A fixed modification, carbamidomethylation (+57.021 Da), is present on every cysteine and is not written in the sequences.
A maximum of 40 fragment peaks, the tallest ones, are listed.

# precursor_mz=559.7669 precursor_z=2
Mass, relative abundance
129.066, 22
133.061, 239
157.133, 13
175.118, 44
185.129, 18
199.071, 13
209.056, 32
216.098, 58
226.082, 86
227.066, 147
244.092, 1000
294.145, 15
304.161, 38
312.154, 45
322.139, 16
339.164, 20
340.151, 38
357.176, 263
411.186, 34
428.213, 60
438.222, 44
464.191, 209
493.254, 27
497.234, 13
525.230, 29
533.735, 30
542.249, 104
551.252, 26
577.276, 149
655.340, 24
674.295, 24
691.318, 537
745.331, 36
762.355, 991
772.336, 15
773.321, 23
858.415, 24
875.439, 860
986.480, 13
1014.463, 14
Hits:
#1 DQLANLCER: 99%
Modifications: only the fixed ones
Intensity explained: 89%
Bond coverage: 7 of 8
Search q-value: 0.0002
Source protein: Pre-mRNA-splicing factor ATP-dependent RNA helicase-like protein cdc28 (cdc28, Q10752)
Residues: 935-943
Protein's organism: Schizosaccharomyces pombe
Precursor neutral mass: 1117.519 Da
Peak annotations:
| m/z | ion |
|---|---|
| 244.092 | b2 |
| 762.355 | y6 |
| 875.439 | y7 |
| 691.318 | y5 |
| 357.176 | b3 |
| 464.191 | y3 |
| 577.276 | y4 |
| 227.066 | b2-NH3 |
| 226.082 | b2-H2O |
| 428.213 | b4 |
| 216.098 | a2 |
| 438.222 | y7(2+) |
| 175.118 | y1 |
| 340.151 | b3-NH3 |
| 304.161 | y2 |
| 745.331 | y6-NH3 |
| 411.186 | b4-NH3 |
| 525.230 | b5-NH3 |
| 551.252 | precursor-NH3(2+) |
| 655.340 | b6 |
| 858.415 | y7-NH3 |
| 674.295 | y5-NH3 |
| 339.164 | b3-H2O |
| 185.129 | int(LA) |
| 986.480 | y8-NH3 |
| 157.133 | int(LA-CO) |

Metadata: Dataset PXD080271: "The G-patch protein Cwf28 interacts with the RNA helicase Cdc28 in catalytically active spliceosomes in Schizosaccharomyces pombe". Organism(s): Schizosaccharomyces pombe. Conditions of this sample: strain: h- cwf28-TAP::KanMX4; genotype: Cwf28 C-terminally TAP-tagged; material: tandem affinity purification eluate from cells; treatment: bait: Cwf28-TAP; medium: YE + 5S, 32 °C; extract: tandem affinity purification, tryptic digest. The protein sample was treated with trypsin for digestion. Spectra were acquired by HCD fragmentation; the instrument was LTQ Orbitrap Elite.